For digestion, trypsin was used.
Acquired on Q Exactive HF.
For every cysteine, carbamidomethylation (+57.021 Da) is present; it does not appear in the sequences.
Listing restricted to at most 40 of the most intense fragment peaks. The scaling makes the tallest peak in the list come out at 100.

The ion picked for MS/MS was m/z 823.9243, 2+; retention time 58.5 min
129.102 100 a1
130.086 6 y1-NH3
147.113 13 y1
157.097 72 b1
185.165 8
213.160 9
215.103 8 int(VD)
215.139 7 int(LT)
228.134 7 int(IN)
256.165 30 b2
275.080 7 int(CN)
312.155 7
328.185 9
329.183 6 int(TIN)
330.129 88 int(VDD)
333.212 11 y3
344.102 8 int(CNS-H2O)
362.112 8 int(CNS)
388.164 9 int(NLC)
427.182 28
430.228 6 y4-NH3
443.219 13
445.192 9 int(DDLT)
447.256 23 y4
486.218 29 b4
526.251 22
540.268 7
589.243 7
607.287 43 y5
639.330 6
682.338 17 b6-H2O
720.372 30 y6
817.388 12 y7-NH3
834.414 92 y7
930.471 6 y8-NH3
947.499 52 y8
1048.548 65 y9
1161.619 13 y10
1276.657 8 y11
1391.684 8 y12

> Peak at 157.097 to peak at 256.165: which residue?
Difference 99.068, in line with valine (V) (residue mass 99.068).

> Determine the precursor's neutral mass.
The expression (m/z − 1.00728) × 2 evaluates to 1645.834 Da.

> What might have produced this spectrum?
* (carb)-IVDDLTINLCNSVK (0.85)

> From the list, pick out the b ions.
b1, b2 and b4.

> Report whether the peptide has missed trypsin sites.
None were missed.